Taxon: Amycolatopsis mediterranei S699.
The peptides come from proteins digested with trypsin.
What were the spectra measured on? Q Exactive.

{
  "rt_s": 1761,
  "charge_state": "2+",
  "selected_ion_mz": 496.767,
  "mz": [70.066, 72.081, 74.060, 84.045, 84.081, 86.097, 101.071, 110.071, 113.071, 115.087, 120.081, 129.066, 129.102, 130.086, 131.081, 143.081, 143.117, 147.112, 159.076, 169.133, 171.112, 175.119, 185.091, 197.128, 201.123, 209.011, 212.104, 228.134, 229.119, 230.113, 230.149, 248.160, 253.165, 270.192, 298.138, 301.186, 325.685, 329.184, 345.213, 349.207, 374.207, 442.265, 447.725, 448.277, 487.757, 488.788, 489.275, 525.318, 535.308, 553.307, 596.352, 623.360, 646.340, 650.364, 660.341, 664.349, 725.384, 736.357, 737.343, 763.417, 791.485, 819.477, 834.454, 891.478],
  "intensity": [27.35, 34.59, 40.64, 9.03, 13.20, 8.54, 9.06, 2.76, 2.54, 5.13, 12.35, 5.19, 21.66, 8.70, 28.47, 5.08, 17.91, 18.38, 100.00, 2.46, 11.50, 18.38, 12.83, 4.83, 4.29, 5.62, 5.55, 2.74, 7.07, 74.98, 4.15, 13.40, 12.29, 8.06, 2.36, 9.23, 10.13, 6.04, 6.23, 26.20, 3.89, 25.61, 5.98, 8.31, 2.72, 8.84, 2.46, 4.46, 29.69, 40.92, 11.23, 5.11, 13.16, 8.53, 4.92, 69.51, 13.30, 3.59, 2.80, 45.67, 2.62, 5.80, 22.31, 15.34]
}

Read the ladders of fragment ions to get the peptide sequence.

The precursor at m/z 496.767 with charge 2+ has a neutral mass of 991.519 Da.

y ladder from the C-terminus, baseline water + proton = 19.018:
y1 147.112: +128.094 = K
y2 248.160: +101.048 = T
y3 349.207: +101.047 = T
y4 448.277: +99.070 = V
y5 535.308: +87.031 = S
y6 664.349: +129.041 = E
y7 763.417: +99.068 = V
y8 834.454: +71.037 = A
y9 891.478: +57.024 = G
Gap from the last y ion to MH+: 101.05 = T

The b-ion series, read from the N-terminus, with a start of 1.007 (one proton):
b2 159.076: +158.069 = a gap that fits A + S, or G + T (order open)
b3 230.113: +71.037 = A
b4 329.184: +99.071 = V

Spectrum assigned to TGAVESVTTK (calc. 991.519 Da).

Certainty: near certain, 99%
Ions assigned: 147.112: y1, 248.160: y2, 349.207: y3, 448.277: y4, 535.308: y5, 664.349: y6, 763.417: y7, 834.454: y8, 891.478: y9, 159.076: b2, 230.113: b3, 329.184: b4, 129.102: y1-H2O, 130.086: y1-NH3, 230.149: y2-H2O, 646.340: y6-H2O, 212.104: b3-H2O, 74.060: a1, 131.081: a2, 301.186: a4, 487.757: parent-H2O^2, 101.071: internal-GA-CO, 129.066: internal-GA, 143.117: internal-AV-CO, 171.112: internal-AV, 201.123: internal-VT, 228.134: internal-GAV, 229.119: internal-VE, 72.081: imm(V), 84.045: imm(E-H2O), 84.081: imm(K-NH3)